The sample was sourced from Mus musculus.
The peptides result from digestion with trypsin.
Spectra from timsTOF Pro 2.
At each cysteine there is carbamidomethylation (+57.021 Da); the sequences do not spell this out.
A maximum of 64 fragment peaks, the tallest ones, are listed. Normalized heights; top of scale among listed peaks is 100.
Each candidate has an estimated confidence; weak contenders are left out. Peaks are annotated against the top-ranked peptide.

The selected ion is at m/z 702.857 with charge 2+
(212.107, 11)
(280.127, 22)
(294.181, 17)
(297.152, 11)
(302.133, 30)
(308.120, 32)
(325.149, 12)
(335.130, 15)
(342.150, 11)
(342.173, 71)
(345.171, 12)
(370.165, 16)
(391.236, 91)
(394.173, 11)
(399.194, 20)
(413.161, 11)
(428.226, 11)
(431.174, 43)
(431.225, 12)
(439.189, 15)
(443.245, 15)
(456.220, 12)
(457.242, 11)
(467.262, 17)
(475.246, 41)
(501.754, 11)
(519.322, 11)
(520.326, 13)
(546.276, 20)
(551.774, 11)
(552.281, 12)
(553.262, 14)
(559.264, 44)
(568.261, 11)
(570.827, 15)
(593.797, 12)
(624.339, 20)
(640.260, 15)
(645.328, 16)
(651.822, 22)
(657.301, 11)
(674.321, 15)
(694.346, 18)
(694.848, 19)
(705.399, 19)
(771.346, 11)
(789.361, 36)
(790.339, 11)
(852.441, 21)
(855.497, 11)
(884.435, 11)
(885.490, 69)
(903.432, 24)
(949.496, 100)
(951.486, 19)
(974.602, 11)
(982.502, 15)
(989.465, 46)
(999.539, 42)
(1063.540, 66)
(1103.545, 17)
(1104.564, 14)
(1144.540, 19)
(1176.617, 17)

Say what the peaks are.
y2 +FK 294.181 | y3 +P 391.236 | y4 +K 519.322 | y5 +W 705.399 | y6 +M[Oxidation] 852.441 | y7 +P 949.496 | y7++ 475.246 | y8 +N 1063.540 | y9 +L 1176.617 | b3 +NNL 342.173 | b4 +N 456.220 | y7-CH4SO 885.490 | y8-CH4SO 999.539 | b3-NH3 325.149 | b4-NH3 439.189 | a4 428.226 | p-NH3++ 694.346 | internal PM[Oxidation]W 431.174 | internal PM[Oxidation]WK 559.264 | p-NH3++ isotope 694.848

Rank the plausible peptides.
1. NNLNPM[Oxidation]WKPFK (prob. 99%)